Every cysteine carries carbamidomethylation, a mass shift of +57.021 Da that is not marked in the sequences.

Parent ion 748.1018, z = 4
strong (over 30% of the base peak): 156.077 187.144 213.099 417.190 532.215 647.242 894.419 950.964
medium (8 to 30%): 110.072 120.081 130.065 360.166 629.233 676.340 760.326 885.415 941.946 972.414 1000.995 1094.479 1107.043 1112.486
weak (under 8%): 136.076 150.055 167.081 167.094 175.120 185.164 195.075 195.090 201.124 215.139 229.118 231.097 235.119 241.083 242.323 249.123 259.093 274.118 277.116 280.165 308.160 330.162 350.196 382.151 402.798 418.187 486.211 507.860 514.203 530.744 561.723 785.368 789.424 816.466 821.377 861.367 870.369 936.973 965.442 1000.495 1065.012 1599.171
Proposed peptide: EEITMEHLEPHLQAEIVETIDN[Deamidated]GFGH (0.99)
PTMs: deamidation on N22; Chemical formula: C130H197N33O46S; Calculated monoisotopic mass: 2988.3811 Da; Intensity explained: 83%; Backbone bonds with an ion: 14 of 25; Organism: Homo sapiens; Residues the ladder does not order: I3-H7, L8-E9, P10-E15
Assigned peaks:
- y1, 156.077
- y2, 213.099
- y3, 360.166
- y4, 417.190
- y5, 532.215
- y6, 647.242
- y7, 760.326
- y8, 861.367
- b2, 259.093
- b7, 870.369
- b9, 1112.486
- b15++, 894.419
- b16++, 950.964
- b17++, 1000.495
- b18++, 1065.012
- y2-H2O, 195.090
- y6-H2O, 629.233
- y9-H2O, 972.414
- b2-H2O, 241.083
- b8-H2O, 965.442
- b9-H2O, 1094.479
- b13-H2O++, 785.368
- b14-NH3++, 821.377
- b15-H2O++, 885.415
- b16-H2O++, 941.946
- b19-NH3++, 1107.043
- a2, 231.097
- int. IT-CO, 187.144
- int. VE-CO, 201.124
- int. IT, 215.139
- int. VE, 229.118
- int. PH, 235.119
- int. PHLQAE, 676.340
- imm(H), 110.072
- imm(F), 120.081

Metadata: The sample material stems from Homo sapiens. The fragmentation method was HCD.